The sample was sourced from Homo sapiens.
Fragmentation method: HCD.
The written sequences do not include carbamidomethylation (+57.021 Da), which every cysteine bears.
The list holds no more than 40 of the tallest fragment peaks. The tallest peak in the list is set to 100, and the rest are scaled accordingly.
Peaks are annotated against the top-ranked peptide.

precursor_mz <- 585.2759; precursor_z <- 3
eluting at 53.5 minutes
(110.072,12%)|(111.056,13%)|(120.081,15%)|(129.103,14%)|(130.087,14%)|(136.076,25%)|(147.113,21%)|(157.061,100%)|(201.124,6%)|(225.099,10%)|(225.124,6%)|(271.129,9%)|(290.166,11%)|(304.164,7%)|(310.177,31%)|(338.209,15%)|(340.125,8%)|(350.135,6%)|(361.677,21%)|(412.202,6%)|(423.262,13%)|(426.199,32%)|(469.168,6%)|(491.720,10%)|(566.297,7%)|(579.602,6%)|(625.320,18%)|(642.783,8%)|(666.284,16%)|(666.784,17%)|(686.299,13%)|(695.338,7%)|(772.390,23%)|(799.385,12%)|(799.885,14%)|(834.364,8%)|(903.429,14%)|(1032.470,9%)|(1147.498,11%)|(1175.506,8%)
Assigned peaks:
147.113  y1+ +K
310.177  y2+ +Y
423.262  y3+ +I
625.320  y5+ +SD
772.390  y6+ +F
903.429  y7+ +M
1032.470  y8+ +E
271.129  b2+ +[Acetyl]-DL
361.677  b6++
426.199  b7++ +E
491.720  b8++ +M
666.284  b11++ +FSD
129.103  y1-H2O+
130.087  y1-NH3+
834.364  b7-NH3+
579.602  prec-NH3+++
201.124  int. IS
225.099  int. SH
350.135  int. FSD
110.072  imm. H
120.081  imm. F
136.076  imm. Y
666.784  b11++ isotope
First choice: [Acetyl]-DLISHNEMFSDIYK, probability 0.99
Molecular formula: C78H116N18O26S | Calculated mass: 1752.8029 Da | Precursor mass error: +1.7 ppm | Explained intensity: 58% | Protein match: Putative translationally-controlled tumor protein-like protein TPT1P8 (TPT1P8, Q9HAU6) | Precursor neutral mass: 1752.806 Da | Order taken from the database: D1-L2, I3-N6, S10-D11